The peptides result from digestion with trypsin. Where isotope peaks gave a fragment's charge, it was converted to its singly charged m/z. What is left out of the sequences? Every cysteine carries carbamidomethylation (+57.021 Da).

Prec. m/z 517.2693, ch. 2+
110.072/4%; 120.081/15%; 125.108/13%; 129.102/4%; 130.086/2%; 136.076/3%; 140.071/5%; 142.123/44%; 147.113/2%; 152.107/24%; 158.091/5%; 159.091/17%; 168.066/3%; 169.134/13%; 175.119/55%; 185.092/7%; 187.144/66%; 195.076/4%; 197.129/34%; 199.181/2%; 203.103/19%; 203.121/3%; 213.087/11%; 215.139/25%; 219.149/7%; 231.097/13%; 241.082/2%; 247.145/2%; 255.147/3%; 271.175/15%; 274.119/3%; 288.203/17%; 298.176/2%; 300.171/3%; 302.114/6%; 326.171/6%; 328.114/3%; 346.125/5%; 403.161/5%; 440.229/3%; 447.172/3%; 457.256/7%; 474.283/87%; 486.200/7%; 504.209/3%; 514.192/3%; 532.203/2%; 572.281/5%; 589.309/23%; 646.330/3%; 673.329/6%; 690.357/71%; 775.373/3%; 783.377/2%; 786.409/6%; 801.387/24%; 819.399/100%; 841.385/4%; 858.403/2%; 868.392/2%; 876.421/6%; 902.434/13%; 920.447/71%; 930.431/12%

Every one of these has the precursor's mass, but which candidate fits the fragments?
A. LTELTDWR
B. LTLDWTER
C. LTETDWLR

C
b and y ions matched in the spectrum: 6 for A, 4 for B and 8 for C.

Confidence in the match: 0.99
Marked peaks: 158.09 [y1-NH3], 159.09 [imm(W)], 175.12 [y1], 187.14 [a2], 197.13 [b2-H2O], 203.10 [TE-CO internal], 213.09 [TE-H2O internal], 215.14 [b2], 231.10 [TE internal], 271.18 [y2-NH3], 274.12 [DW-CO internal], 288.20 [y2], 300.17 [WL internal], 302.11 [DW internal], 326.17 [b3-H2O], 328.11 [ETD-H2O internal], 346.13 [ETD internal], 403.16 [TDW internal], 447.17 [TETD internal], 457.26 [y3-NH3], 474.28 [y3], 532.20 [ETDW internal], 572.28 [y4-NH3], 589.31 [y4], 673.33 [y5-NH3], 690.36 [y5], 801.39 [y6-H2O], 819.40 [y6], 902.43 [y7-H2O], 920.45 [y7]